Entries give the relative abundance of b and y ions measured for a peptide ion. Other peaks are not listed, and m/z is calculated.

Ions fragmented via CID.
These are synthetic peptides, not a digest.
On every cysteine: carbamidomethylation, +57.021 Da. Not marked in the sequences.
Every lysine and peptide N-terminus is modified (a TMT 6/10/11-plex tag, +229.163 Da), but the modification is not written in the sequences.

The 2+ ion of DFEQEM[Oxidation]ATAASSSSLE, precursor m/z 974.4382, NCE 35
345.197 4 b1
348.177 2 y3
435.209 4 y4
492.266 4 b2
522.241 12 y5
609.273 36 y6
621.308 10 b3
680.310 52 y7
749.367 18 b4
751.347 50 y8
852.395 64 y9
878.409 18 b5
923.432 12 y10
1025.445 20 b6
1070.467 8 y11
1096.482 34 b7
1197.530 42 b8
1199.510 10 y12
1268.567 94 b9
1327.568 6 y13
1339.604 100 b10
1426.636 22 b11
1513.668 10 b12
1600.700 6 b13
1687.732 2 b14

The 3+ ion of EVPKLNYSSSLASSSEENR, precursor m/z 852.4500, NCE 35
289.162 18 y2
359.213 37 b1
418.204 11 y3
456.800 17 b4++
458.281 33 b2
513.342 12 b5++
540.252 2 y10++
547.247 5 y4
555.334 2 b3
570.363 37 b6++
627.284 2 y12++
634.279 11 y5
651.895 39 b7++
695.411 43 b8++
708.815 2 y13++
721.311 20 y6
738.927 26 b9++
765.837 7 y14++
782.443 37 b10++
808.343 57 y7
822.379 13 y15++
838.985 27 b11++
874.503 65 b12++
879.380 36 y8
912.592 5 b4
918.019 26 b13++
961.535 9 b14++
992.464 17 y9
1001.008 4 y16++
1005.051 9 b15++
1025.676 5 b5
1049.534 100 y17++
1069.573 32 b16++
1079.496 19 y10
1099.068 44 y18++
1134.094 61 b17++
1139.719 4 b6
1166.528 24 y11
1191.115 32 b18++
1253.560 22 y12
1302.782 3 b7
1389.814 2 b8
1416.624 12 y13
1476.846 2 b9
1530.667 11 y14
1643.751 4 y15

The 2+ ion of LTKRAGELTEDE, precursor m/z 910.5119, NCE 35
543.363 1 b6++
607.885 9 b7++
664.427 3 b8++
714.951 4 b9++
779.472 14 b10++
801.560 4 b3
836.985 100 b11++
863.363 1 y8
957.661 1 b4
1019.464 1 y9
1477.770 1 y11

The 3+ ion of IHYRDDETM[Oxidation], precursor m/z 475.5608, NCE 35
166.053 13 y1
240.660 1 b2++
267.101 5 y2
343.254 1 b1
400.242 4 b4++
457.756 9 b5++
480.313 1 b2
511.170 4 y4
515.269 12 b6++
541.714 9 y8++
579.791 28 b7++
630.315 100 b8++

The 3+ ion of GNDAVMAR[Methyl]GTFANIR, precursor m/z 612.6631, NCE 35
175.119 2 y1
287.192 2 b1
288.203 2 y2
361.203 2 y6++
401.235 3 b2
402.246 2 y3
473.283 4 y4
474.772 2 y8++
510.291 3 y9++
516.262 47 b3
529.784 10 b8++
558.295 4 b9++
575.811 7 y10++
587.299 30 b4
620.352 6 y5
625.345 3 y11++
660.864 59 y12++
682.353 9 b11++
686.367 30 b5
717.872 14 b12++
718.377 15 y13++
721.399 8 y6
774.893 100 b13++
778.421 35 y7
817.408 29 b6
831.435 35 b14++
888.445 10 b7

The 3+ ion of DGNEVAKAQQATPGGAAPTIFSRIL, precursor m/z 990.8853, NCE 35
345.197 8 b1
488.319 3 y4
516.262 2 b3
573.338 1 y11++
586.837 15 b7++
622.356 10 b8++
635.388 7 y5
645.304 10 b4
650.375 4 y13++
686.385 26 b9++
700.898 1 y14++
736.417 12 y15++
744.373 8 b5
748.472 3 y6
750.415 50 b10++
785.933 60 b11++
800.446 2 y16++
815.410 11 b6
836.457 94 b12++
849.519 2 y7
864.476 1 y17++
884.983 2 b13++
899.994 3 y18++
913.494 6 b14++
942.005 9 b15++
946.572 31 y8
977.523 2 b16++
1013.042 13 b17++
1017.609 12 y9
1061.568 1 b18++
1078.623 7 y19++
1088.646 5 y10
1112.092 3 b19++
1114.142 9 y20++
1145.668 7 y11
1163.676 9 y21++
1168.634 3 b20++
1172.668 4 b7
1202.689 9 y12
1228.197 4 y22++
1242.168 3 b21++
1243.705 4 b8
1285.684 3 b22++
1299.742 100 y13
1313.729 22 y24++
1363.735 2 b23++
1371.763 6 b9
1400.790 16 y14
1471.827 13 y15
1499.822 3 b10
1570.859 3 b11
1599.885 4 y16
1671.907 4 b12
1727.944 2 y17
1798.981 3 y18

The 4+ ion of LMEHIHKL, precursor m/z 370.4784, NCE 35
132.102 6 y1
292.859 13 y5+++
313.713 8 y3++
330.851 72 b6+++
335.873 1 y6+++
343.254 16 b1
379.553 1 y7+++
427.244 6 b5++
438.784 25 y5++
449.937 100 b7+++
474.295 15 b2
489.360 17 y2
495.773 25 b6++
503.306 15 y6++
568.826 2 y7++
603.337 9 b3
626.419 6 y3
740.396 2 b4
853.480 2 b5